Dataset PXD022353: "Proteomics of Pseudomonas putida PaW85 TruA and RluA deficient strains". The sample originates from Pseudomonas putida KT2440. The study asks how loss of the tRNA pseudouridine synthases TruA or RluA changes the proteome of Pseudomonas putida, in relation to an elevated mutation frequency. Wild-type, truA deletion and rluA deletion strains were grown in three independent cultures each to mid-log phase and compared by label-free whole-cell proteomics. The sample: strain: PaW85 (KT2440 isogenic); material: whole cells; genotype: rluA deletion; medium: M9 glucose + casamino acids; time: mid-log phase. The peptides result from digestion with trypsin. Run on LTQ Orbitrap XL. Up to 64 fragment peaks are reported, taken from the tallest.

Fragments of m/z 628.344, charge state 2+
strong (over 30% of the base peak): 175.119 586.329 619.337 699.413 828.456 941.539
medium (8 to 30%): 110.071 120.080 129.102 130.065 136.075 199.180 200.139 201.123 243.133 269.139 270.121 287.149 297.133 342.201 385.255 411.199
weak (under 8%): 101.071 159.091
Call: QWLELSNPLR - 99%
Chemical formula: C57H90N16O16; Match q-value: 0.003; Protein match: CN hydrolase domain-containing protein (PP_2005, Q88LD0); Position in protein: 124-133; Species: Pseudomonas putida; Measured neutral mass: 1254.673 Da
Ions assigned: 619.337 is prec-H2O(2+); 941.539 is y8; 699.413 is y6; 586.329 is y5; 828.456 is y7; 175.119 is y1; 297.133 is b2-H2O; 243.133 is internal-LE; 287.149 is a2; 201.123 is internal-LS; 411.199 is b3-NH3; 385.255 is y3; 159.091 is W immonium; 101.071 is a1